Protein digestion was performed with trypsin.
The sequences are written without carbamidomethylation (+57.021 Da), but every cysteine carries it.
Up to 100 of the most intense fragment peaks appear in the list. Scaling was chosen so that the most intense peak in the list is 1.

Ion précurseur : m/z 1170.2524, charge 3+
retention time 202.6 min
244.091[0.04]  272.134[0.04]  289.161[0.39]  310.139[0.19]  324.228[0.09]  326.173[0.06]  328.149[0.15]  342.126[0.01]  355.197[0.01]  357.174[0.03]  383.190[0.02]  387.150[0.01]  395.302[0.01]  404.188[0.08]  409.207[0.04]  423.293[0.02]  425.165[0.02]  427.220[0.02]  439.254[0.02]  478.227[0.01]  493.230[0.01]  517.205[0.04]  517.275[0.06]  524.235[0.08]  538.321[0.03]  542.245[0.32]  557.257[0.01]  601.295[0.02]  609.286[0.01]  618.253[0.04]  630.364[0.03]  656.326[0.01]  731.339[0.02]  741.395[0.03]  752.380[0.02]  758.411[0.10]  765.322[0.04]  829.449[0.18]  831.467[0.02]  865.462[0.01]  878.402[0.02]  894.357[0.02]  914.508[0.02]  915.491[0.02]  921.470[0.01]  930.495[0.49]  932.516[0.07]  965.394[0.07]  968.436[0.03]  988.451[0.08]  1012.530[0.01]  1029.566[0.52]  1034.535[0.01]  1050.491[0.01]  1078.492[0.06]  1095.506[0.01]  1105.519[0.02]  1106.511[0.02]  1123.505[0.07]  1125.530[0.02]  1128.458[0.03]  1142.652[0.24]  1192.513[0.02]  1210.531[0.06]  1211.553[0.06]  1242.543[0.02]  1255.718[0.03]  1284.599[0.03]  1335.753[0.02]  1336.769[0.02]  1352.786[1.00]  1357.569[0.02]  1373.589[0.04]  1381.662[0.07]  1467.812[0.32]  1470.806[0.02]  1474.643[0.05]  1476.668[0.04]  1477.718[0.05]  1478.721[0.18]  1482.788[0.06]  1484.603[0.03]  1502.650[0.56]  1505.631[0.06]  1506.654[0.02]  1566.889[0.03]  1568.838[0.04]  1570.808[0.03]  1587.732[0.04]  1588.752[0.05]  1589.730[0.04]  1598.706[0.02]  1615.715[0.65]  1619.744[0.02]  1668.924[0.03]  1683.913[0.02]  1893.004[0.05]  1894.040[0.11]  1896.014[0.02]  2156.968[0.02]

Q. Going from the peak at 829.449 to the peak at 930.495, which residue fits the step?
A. The two peaks differ by 101.046; this matches threonine (T), residue mass 101.048.

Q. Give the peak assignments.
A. 289.161 (y2 +NR) | 404.188 (y3 +D) | 517.275 (y4 +I) | 630.364 (y5 +L) | 758.411 (y6 +Q) | 829.449 (y7 +A) | 930.495 (y8 +T) | 1029.566 (y9 +V) | 1142.652 (y10 +L) | 1255.718 (y11 +L) | 1352.786 (y12 +P) | 1467.812 (y13 +D) | 1566.889 (y14 +V) | 1894.040 (y17 +PET) | 609.286 (b6) | 1123.505 (b10) | 1210.531 (b11 +S) | 1373.589 (b12 +Y) | 1502.650 (b13 +E) | 1615.715 (b14 +I) | 2156.968 (b19) | 272.134 (y2-NH3) | 741.395 (y6-NH3) | 1012.530 (y9-NH3) | 1335.753 (y12-NH3) | 1477.718 (y26-NH3^2) | 244.091 (b3-H2O) | 357.174 (b4-H2O) | 968.436 (b9-H2O) | 1192.513 (b11-H2O) | 1095.506 (a10) | 1474.643 (a13) | 1587.732 (a14) | 310.139 (int PET-H2O) | 324.228 (int PLL) | 326.173 (int DPL) | 328.149 (int PET) | 423.293 (int PLLV) | 427.220 (int PETV) | 439.254 (int DPLL) | 493.230 (int SYEI) | 517.205 (int HSYE) | 542.245 (int PETVD)

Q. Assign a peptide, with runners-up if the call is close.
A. SSSLYAEFTHSYEIPETVDPLLVTAQLIDNR
Probability: 99%